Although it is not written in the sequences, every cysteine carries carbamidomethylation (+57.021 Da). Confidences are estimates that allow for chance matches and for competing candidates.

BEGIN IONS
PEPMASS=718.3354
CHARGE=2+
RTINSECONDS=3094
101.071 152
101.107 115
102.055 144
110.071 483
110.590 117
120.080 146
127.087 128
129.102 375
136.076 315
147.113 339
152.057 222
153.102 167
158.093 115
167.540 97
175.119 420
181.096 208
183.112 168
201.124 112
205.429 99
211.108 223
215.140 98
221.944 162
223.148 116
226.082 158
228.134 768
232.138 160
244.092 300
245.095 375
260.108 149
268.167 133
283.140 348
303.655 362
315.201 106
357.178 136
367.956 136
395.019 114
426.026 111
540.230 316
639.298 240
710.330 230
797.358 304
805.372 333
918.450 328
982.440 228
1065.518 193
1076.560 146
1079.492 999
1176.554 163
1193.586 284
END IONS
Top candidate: unknown
Measured neutral mass: 1434.656 Da

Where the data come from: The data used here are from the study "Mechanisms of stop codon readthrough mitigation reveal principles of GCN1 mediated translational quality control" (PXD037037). Species in the dataset: Caenorhabditis elegans and Homo sapiens. Enzymatic digestion was performed using trypsin. Spectra were recorded on Q Exactive HF using HCD fragmentation.